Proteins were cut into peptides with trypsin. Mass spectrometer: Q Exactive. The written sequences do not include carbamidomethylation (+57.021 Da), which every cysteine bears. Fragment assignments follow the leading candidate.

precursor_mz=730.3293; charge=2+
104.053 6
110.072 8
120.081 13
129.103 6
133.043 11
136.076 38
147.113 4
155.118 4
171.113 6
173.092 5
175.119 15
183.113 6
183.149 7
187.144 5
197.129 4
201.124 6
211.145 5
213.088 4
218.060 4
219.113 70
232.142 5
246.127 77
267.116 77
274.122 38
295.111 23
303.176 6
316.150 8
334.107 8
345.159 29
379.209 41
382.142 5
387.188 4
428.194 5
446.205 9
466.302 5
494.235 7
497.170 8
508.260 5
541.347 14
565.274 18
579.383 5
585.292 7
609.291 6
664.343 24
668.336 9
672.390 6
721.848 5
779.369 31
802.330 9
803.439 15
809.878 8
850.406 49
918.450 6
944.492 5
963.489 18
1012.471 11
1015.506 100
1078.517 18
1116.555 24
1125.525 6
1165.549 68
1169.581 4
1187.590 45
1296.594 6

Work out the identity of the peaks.
175.12 (y1); 379.21 (y3); 494.24 (y4); 565.27 (y5); 664.34 (y6); 779.37 (y7); 850.41 (y8); 963.49 (y9); 1078.52 (y10); 1165.55 (y11); 1296.59 (y12); 295.11 (b2); 382.14 (b3); 497.17 (b4); 267.12 (a2); 171.11 (VA internal); 316.15 (SDL internal); 334.11 (MSD internal); 387.19 (SDLA internal); 104.05 (immonium M); 120.08 (immonium F); 136.08 (immonium Y)

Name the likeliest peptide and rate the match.
YMSDLADVADGFR
Probability: 99%
Looks chimeric with: CIATPDMMPLVGR, charge 2, m/z 730.86; its peaks: 232.14 (y2); 274.12 (b2); 345.16 (b3); 446.21 (b4); 541.35 (y5); 672.39 (y6); 918.45 (y8); 1015.51 (y9); 1116.56 (y10); 1187.59 (y11)